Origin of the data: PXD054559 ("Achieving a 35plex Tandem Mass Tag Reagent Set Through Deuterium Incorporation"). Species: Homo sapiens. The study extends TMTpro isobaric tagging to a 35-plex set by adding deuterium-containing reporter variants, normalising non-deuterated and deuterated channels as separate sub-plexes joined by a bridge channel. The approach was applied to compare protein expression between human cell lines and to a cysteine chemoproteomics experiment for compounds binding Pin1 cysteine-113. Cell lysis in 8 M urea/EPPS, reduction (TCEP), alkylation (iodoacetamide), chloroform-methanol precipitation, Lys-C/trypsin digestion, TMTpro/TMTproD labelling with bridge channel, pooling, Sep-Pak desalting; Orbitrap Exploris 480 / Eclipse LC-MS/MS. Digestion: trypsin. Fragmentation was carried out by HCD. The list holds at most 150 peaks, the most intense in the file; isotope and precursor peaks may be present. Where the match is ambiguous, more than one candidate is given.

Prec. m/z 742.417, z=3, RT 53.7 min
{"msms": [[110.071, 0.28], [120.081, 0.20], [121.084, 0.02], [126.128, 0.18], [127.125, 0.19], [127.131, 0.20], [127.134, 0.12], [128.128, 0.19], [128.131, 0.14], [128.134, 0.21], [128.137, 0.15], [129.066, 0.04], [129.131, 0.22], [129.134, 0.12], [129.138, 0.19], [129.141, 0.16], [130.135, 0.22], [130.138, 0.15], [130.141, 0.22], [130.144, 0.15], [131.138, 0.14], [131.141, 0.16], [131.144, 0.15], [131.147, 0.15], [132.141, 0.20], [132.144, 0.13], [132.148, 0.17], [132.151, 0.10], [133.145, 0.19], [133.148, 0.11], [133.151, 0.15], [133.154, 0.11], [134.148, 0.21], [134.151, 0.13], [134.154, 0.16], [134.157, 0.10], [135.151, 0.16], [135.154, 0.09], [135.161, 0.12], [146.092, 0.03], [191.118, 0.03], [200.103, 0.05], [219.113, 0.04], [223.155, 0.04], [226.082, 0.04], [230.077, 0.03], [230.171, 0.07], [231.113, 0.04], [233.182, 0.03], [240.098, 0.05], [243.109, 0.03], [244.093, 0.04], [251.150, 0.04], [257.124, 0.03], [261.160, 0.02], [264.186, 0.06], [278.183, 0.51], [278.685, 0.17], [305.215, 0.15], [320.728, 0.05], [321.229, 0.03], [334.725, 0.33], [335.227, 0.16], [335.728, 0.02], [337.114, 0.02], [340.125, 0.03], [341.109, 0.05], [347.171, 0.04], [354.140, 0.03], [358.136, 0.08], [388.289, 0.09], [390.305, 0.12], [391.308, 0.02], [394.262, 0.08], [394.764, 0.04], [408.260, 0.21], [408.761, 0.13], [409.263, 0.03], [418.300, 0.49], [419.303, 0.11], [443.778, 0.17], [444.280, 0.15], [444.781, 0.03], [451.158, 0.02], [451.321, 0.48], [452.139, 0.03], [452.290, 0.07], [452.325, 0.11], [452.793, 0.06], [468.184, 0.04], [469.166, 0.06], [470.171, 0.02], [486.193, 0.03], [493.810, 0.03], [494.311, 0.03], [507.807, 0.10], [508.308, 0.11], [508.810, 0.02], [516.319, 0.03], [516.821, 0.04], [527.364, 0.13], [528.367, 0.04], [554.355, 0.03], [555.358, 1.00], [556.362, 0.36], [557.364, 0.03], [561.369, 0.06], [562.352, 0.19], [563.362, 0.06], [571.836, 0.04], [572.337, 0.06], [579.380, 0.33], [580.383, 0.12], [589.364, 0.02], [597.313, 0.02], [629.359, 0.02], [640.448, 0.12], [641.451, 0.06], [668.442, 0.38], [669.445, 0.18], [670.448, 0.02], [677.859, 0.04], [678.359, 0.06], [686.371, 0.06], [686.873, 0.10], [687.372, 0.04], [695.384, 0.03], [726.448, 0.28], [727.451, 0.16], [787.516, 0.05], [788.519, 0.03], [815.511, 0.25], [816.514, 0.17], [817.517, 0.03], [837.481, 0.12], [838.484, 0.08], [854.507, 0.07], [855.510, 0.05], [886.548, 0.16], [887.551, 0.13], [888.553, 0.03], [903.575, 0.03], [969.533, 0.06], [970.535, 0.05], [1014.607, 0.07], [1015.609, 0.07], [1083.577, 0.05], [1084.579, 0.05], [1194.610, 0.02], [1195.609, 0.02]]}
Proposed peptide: (tmtpro)-IHIFAQQNDQFQK(tmtpro)
Confidence: 0.99
Formula: C89[13C]14H159N23[15N]4O27 | Calculated mass: 2224.2250 Da | Share of listed intensity explained: 92% | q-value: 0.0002 | From protein: Elongator complex protein 2 (ELP2, Q6IA86) | Protein's organism: Homo sapiens
Fragment assignments:
mz,ion
110.071,H immonium
120.081,F immonium
121.084,F immonium isotope
126.128,reporter ion
127.125,reporter ion
127.131,reporter ion
127.134,reporter ion
128.128,reporter ion
128.131,reporter ion
128.134,reporter ion
128.137,reporter ion
129.131,reporter ion
129.134,reporter ion
129.138,reporter ion
129.141,reporter ion
130.135,reporter ion
130.138,reporter ion
130.141,reporter ion
130.144,reporter ion
131.138,reporter ion
131.141,reporter ion
131.144,reporter ion
131.147,reporter ion
132.141,reporter ion
132.144,reporter ion
132.148,reporter ion
132.151,reporter ion
133.145,reporter ion
133.148,reporter ion
133.151,reporter ion
133.154,reporter ion
134.148,reporter ion
134.151,reporter ion
134.154,reporter ion
134.157,reporter ion
135.151,reporter ion
135.154,reporter ion
135.161,reporter ion
191.118,internal-FA-CO
200.103,internal-AQ
219.113,internal-FA
223.155,internal-HI-CO
230.077,internal-ND
243.109,internal-QN
244.093,internal-DQ
251.150,internal-HI
257.124,internal-QQ
261.160,internal-IF
278.183,b2 2+
278.685,b2 2+ isotope
305.215,cleaved tag
334.725,b3 2+
335.227,b3 2+ isotope
335.728,b3 2+ 2nd isotope
347.171,internal-FAQ
358.136,internal-QND
390.305,a1
391.308,a1 isotope
408.260,b4 2+
408.761,b4 2+ isotope
409.263,b4 2+ 2nd isotope
418.300,b1
419.303,b1 isotope
443.778,b5 2+
444.280,b5 2+ isotope
444.781,b5 2+ 2nd isotope
451.321,y1
452.325,y1 isotope
486.193,internal-QQND
507.807,b6 2+
508.308,b6 2+ isotope
508.810,b6 2+ 2nd isotope
527.364,a2
528.367,a2 isotope
555.358,b2
556.362,b2 isotope
557.364,b2 2nd isotope
561.369,y2-H2O
562.352,y2-NH3
571.836,b7 2+
572.337,b7 2+ isotope
579.380,y2
580.383,y2 isotope
597.313,y7-H2O 2+
640.448,a3
641.451,a3 isotope
668.442,b3
669.445,b3 isotope
670.448,b3 2nd isotope
677.859,b9-NH3 2+
678.359,b9-NH3 2+ isotope
686.371,b9 2+
686.873,b9 2+ isotope
687.372,b9 2+ 2nd isotope
726.448,y3
727.451,y3 isotope
787.516,a4
788.519,a4 isotope
815.511,b4
816.514,b4 isotope
817.517,b4 2nd isotope
837.481,y4-NH3
838.484,y4-NH3 isotope
854.507,y4
855.510,y4 isotope
886.548,b5
887.551,b5 isotope
888.553,b5 2nd isotope
969.533,y5
970.535,y5 isotope
1014.607,b6
1015.609,b6 isotope
1083.577,y6
1084.579,y6 isotope
1194.610,y7-NH3
1195.609,y7-NH3 isotope